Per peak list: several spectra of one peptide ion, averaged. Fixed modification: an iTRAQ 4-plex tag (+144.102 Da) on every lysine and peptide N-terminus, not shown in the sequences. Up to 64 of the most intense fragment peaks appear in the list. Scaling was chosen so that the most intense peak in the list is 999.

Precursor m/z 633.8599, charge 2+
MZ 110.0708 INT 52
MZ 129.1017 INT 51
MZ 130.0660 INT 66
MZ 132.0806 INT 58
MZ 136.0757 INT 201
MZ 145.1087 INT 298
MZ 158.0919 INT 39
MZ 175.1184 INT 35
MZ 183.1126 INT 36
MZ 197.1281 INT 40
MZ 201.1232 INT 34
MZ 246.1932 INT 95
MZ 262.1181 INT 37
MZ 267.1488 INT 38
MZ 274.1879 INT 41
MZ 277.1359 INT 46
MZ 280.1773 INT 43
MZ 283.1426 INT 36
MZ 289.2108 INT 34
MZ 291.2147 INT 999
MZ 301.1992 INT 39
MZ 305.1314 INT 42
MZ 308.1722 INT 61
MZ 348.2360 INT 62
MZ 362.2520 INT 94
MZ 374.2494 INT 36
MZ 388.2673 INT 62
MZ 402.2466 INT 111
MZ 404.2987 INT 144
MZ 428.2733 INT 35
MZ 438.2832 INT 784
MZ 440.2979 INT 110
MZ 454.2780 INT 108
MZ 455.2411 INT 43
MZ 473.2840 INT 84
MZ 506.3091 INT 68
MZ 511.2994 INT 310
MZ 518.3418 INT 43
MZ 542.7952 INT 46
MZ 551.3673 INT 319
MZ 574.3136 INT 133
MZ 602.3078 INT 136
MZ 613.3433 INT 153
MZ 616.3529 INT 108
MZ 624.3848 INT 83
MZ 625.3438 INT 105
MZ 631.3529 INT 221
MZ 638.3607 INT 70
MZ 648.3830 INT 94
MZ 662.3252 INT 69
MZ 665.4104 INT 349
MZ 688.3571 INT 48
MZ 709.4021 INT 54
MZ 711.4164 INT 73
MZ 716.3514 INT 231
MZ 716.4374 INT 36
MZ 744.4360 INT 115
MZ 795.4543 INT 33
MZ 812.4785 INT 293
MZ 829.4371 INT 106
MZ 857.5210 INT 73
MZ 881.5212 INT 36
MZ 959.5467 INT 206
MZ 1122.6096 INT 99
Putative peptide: YFFNLFK, probability 99%
Monoisotopic mass: 1265.7052 Da
Explained intensity: 58%
Backbone bonds with an ion: 6 of 6
Stretches of unproven order: none
Identified fragments:
- Imm-Y, 136.0757
- cleaved tag, 145.1087
- FN internal, 262.1181
- y1-NH3, 274.1879
- a1, 280.1773
- y1, 291.2147
- b1, 308.1722
- y2, 438.2832
- b2, 455.2411
- y3, 551.3673
- a3, 574.3136
- b3, 602.3078
- p-NH3 2+, 625.3438
- y4-NH3, 648.3830
- y4, 665.4104
- a4, 688.3571
- b4, 716.3514
- y5-NH3, 795.4543
- y5, 812.4785
- b5, 829.4371
- y6, 959.5467

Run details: In terms of species, the sample is from Plasmodium falciparum. How were the ions fragmented? By HCD.